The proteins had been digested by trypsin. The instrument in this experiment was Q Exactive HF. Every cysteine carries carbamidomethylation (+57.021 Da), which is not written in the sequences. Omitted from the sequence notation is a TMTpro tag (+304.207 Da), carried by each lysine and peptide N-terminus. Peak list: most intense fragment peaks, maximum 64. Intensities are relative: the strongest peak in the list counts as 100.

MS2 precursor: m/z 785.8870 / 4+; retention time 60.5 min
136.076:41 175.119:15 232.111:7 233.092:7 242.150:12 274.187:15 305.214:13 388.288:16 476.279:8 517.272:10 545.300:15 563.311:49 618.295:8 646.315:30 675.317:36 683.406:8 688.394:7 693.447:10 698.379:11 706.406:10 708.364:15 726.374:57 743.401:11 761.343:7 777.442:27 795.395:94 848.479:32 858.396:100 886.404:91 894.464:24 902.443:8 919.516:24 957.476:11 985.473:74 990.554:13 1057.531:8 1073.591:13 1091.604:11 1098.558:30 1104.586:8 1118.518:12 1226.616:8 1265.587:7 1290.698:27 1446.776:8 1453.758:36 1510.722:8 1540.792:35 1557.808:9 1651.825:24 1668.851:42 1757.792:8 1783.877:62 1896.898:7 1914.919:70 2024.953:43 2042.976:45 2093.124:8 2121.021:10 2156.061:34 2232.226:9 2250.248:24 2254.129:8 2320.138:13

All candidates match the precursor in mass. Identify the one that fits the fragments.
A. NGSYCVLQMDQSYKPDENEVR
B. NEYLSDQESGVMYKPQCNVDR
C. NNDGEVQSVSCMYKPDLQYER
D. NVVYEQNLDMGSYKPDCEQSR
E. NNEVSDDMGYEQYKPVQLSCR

NGSYCVLQMDQSYKPDENEVR, listed as A.

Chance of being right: 0.99
Annotation:
136.08 imm(Y)
175.12 y1
242.15 int. LQ
274.19 y2
305.21 whole tag
476.28 b2
517.27 y4
545.30 b3-H2O
563.31 b3
646.32 y5
683.41 int. SYK
698.38 a4
708.36 b4-H2O
726.37 b4
761.34 y6
858.40 y7
886.40 b5
957.48 a6
985.47 b6
1098.56 b7
1226.62 b8
1290.70 y8
1453.76 y9
1540.79 y10
1651.83 y11-NH3
1668.85 y11
1783.88 y12
1896.90 y13-H2O
1914.92 y13
2024.95 y14-H2O
2042.98 y14
2156.06 y15